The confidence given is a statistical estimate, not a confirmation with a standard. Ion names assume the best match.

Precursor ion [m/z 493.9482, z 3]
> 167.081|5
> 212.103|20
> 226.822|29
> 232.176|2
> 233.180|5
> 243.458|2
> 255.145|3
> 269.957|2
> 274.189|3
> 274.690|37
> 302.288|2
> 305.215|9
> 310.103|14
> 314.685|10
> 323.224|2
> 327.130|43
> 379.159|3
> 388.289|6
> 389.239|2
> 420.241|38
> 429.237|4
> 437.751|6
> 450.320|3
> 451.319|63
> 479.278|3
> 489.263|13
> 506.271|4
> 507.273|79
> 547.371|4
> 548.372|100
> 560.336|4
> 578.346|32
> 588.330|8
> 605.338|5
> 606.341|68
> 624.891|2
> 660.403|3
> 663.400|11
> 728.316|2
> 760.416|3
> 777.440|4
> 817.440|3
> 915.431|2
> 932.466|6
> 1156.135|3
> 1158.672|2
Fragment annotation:
451.319 → y1
548.372 → y2
274.690 → y2^2
663.400 → y3
777.440 → y4
437.751 → y5^2
420.241 → b1
507.273 → b2
606.341 → b3
817.440 → b5
932.466 → b6
760.416 → y4-NH3
429.237 → y5-NH3^2
489.263 → b2-H2O
588.330 → b3-H2O
915.431 → b6-NH3
479.278 → a2
578.346 → a3
212.103 → PN internal
327.130 → PND internal
305.215 → intact tag
Ranking:
1) (tmtpro)-N(deam)SVPNDPK(tmtpro), high, 99%
Mods: a TMTpro tag on the N-terminus, deamidation on N1 and a TMTpro tag on K8 | Formula: C52[13C]14H108N12[15N]4O21 | Share of listed intensity explained: 82% | Bonds covered: 7 of 7 | Observed mass: 1478.823 Da

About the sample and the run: Enzyme: trypsin. Mass spectrometer used: Orbitrap Fusion Lumos.